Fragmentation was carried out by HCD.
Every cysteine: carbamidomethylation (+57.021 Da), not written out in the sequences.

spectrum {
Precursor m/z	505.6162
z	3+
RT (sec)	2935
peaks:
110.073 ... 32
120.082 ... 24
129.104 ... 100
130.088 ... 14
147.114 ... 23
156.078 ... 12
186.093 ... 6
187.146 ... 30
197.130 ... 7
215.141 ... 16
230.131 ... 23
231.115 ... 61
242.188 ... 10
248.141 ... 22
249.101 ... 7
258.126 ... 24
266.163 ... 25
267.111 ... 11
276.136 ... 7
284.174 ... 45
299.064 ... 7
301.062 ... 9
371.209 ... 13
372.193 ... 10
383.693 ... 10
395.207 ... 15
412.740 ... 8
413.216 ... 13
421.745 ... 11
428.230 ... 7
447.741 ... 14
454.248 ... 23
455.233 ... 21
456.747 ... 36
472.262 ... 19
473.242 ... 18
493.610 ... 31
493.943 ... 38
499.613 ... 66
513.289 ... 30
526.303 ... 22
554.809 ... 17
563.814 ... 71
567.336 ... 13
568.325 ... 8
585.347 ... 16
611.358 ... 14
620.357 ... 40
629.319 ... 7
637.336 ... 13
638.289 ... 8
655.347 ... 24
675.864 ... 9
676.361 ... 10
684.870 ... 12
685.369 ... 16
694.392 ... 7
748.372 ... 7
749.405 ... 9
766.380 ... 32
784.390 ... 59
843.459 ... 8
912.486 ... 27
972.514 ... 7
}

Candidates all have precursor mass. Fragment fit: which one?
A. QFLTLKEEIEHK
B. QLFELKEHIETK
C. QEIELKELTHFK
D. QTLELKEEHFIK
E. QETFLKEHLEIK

QFLTLKEEIEHK, choice A.

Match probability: 99%
Fragment assignments: 110.073 [imm. H], 120.082 [imm. F], 129.104 [y1-18], 130.088 [y1-17], 147.114 [y1], 187.146 [int. LT-28], 197.130 [int. LT-18], 215.141 [int. LT], 242.188 [int. LK], 248.141 [a2], 249.101 [int. EH-18], 258.126 [b2-18], 266.163 [y2-18], 267.111 [int. EH], 276.136 [b2], 284.174 [y2], 371.209 [b3-18], 372.193 [b3-17], 383.693 [y6-18^2+], 395.207 [y3-18], 413.216 [y3], 421.745 [b7-18^2+], 447.741 [y7-18^2+], 456.747 [y7^2+], 472.262 [b4-18], 473.242 [b4-17], 499.613 [p-18^3+], 513.289 [y8^2+], 526.303 [y4], 554.809 [y9-18^2+], 563.814 [y9^2+], 585.347 [b5-18], 620.357 [y10^2+], 637.336 [y5-18], 655.347 [y5], 675.864 [b11-18^2+], 676.361 [b11-17^2+], 684.870 [b11^2+], 685.369 [b11^2+ 13C], 766.380 [y6-18], 784.390 [y6], 912.486 [y7], 972.514 [b8-17]